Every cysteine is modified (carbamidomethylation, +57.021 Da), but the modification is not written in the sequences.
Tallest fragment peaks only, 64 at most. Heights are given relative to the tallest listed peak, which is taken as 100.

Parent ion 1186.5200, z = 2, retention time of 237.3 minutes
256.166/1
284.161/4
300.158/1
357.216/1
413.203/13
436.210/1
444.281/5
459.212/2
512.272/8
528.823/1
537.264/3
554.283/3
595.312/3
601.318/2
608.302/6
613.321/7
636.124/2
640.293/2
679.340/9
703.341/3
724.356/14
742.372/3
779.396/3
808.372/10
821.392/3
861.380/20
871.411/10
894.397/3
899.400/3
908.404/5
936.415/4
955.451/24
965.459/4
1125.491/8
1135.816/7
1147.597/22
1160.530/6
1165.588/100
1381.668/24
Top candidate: STQDDADEESEPIFEAATSSSR (prob. 90%)
Monoisotopic mass: 2370.9935 Da
Intensity explained: 48%
Cleavages seen: 6 of 21
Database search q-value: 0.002
Specificity: one end was not made by the enzyme
Matched peaks:
- 537.264: y5
- 608.302: y6
- 679.340: y7
- 955.451: y9
- 1165.588: y11
- 1381.668: y13

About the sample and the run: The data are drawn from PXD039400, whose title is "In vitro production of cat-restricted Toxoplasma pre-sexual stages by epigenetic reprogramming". The study covers Homo sapiens and Toxoplasma gondii RH. Sample details: strain: RH AP2XII-1 mAID / AP2XI-2 mAID; material: infected human foreskin fibroblast cells; genotype: AP2XII-1 and AP2XI-2 conditional double knockdown (auxin-inducible degron); treatment: indole-3-acetic acid (AP2 depletion); time: 48 h; medium: DMEM with 10% fetal bovine serum. Digest: trypsin. The measurements were made on Q Exactive HF.